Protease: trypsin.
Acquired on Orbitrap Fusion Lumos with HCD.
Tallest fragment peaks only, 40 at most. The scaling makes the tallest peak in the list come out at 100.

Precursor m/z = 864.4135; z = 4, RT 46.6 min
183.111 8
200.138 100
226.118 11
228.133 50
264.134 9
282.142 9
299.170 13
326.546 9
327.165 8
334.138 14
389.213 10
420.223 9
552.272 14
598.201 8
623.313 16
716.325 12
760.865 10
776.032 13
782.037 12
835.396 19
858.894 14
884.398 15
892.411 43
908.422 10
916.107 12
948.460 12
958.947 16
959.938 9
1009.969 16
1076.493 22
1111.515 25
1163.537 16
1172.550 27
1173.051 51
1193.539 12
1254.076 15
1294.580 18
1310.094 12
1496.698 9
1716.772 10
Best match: NLADFMKQYPQTTTVVEGHTDSVGPDAYNQK (99%)
Chemical formula: C150H228N40O52S; Precursor mass error: +2.9 ppm; Backbone bonds with an ion: 15 of 30; Observed mass: 3453.625 Da; Order not shown by the fragments: N1-L2, D4-Q8, P10-T13, V16-G18, D21-V23, P25-D26, N29-K31
Fragment annotation:
| m/z | ion |
|---|---|
| 200.138 | a2+ |
| 226.118 | int. PQ |
| 228.133 | b2+ |
| 282.142 | b3-NH3+ |
| 299.170 | b3+ |
| 327.165 | int. PQT |
| 334.138 | int. ADF |
| 389.213 | y3+ |
| 420.223 | int. KQY |
| 552.272 | y4+ |
| 623.313 | y5+ |
| 716.325 | y13++ |
| 760.865 | b13-H2O++ |
| 782.037 | y22+++ |
| 835.396 | y7+ |
| 858.894 | y16++ |
| 892.411 | y8+ |
| 908.422 | y17++ |
| 948.460 | b8+ |
| 958.947 | y18++ |
| 1076.493 | y29+++ |
| 1111.515 | b9+ |
| 1163.537 | y22-H2O++ |
| 1172.550 | y22++ |
| 1173.051 | y22++ isotope |
| 1193.539 | y11+ |
| 1254.076 | y23++ |
| 1294.580 | y12+ |
| 1716.772 | y16+ |